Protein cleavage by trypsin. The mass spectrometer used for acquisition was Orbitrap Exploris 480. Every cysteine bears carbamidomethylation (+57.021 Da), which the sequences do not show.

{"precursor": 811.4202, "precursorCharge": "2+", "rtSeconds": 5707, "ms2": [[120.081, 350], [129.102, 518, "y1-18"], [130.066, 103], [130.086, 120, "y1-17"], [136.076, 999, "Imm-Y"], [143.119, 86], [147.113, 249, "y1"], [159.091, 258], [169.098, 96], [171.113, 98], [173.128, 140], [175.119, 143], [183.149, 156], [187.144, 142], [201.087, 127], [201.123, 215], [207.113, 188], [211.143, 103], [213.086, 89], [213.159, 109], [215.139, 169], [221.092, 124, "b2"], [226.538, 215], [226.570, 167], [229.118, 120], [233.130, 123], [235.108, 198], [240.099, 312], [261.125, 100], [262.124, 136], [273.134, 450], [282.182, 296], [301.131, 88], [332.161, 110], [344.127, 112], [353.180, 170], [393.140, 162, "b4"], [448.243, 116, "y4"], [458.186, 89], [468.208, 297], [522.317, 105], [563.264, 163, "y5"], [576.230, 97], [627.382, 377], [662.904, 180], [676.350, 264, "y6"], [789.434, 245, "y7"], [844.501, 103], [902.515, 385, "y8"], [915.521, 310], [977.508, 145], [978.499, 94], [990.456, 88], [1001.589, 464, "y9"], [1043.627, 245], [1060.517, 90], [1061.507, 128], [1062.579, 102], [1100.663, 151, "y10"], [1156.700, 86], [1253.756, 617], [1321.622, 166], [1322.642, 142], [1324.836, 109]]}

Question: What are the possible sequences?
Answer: YGGDEVVLIIDSVDK - 0.99

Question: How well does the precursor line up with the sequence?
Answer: By calculation the m/z is 811.4196, which means an error of +0.7 ppm.

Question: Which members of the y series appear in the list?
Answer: y1, y4, y5, y6, y7, y8, y9 and y10.

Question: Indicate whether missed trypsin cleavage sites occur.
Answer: There are none.

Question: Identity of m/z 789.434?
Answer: It is y7 at m/z 789.434: the last 7 residues (IIDSVDK), charge 1+.